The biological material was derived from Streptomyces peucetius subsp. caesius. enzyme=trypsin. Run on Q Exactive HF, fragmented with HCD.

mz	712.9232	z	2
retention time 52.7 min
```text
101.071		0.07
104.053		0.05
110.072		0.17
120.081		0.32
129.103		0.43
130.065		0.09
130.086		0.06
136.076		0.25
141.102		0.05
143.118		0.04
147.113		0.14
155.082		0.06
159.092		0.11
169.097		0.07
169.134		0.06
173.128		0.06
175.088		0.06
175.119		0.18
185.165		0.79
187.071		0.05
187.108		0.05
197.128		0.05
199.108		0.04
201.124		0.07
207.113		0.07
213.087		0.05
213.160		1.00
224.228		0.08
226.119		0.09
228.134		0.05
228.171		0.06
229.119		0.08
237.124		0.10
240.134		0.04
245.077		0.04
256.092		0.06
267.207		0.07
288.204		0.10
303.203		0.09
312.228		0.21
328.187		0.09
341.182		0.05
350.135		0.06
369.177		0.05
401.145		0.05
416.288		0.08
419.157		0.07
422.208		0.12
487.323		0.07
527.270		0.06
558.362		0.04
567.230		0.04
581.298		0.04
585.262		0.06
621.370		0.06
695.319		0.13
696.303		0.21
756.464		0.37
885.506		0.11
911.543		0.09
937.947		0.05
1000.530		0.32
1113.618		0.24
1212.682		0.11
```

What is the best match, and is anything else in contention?
VLVLDEPTAALGVK
Confidence: almost certain, 99%
Lower-ranked matches: none

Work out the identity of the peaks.
129.103 [y1-H2O] | 130.086 [y1-NH3] | 147.113 [y1] | 185.165 [a2] | 199.108 [int. PT] | 201.124 [int. LD-CO] | 213.160 [b2] | 228.171 [y2-H2O] | 229.119 [int. LD] | 245.077 [int. DE] | 303.203 [y3] | 312.228 [b3] | 328.187 [int. VLD] | 341.182 [int. PTAA] | 416.288 [y4] | 487.323 [y5] | 558.362 [y6] | 756.464 [y8] | 885.506 [y9] | 1000.530 [y10] | 1113.618 [y11] | 1212.682 [y12]

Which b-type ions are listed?
b2 and b3.